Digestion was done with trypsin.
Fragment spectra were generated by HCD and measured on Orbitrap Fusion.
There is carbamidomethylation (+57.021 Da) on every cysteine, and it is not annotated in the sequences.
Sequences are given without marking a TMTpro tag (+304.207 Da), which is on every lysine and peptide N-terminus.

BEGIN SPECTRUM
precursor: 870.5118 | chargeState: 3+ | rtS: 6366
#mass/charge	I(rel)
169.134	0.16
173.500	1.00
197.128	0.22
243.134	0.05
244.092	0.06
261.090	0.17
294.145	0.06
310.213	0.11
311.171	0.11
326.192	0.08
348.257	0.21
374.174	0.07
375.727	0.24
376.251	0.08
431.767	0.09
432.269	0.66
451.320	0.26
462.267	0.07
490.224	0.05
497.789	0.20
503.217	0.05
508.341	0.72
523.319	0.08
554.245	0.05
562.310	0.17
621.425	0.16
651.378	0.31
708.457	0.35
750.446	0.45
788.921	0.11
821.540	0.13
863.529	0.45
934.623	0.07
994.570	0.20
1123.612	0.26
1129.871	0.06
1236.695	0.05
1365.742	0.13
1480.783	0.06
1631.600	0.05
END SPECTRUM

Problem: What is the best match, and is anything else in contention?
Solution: AFQVLMELENPVLISLGK
Estimated probability: 99%

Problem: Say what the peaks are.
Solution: 169.134 -> int PV-CO, 197.128 -> int PV, 243.134 -> int EL, 244.092 -> int EN, 261.090 -> int ME, 310.213 -> int PVL, 311.171 -> int NPV, 348.257 -> a1, 374.174 -> int LME, 376.251 -> b1, 451.320 -> y1, 503.217 -> int MELE, 508.341 -> y2, 523.319 -> b2, 621.425 -> y3, 651.378 -> b3, 708.457 -> y4, 750.446 -> b4, 821.540 -> y5, 863.529 -> b5, 934.623 -> y6, 994.570 -> b6, 1123.612 -> b7, 1236.695 -> b8, 1365.742 -> b9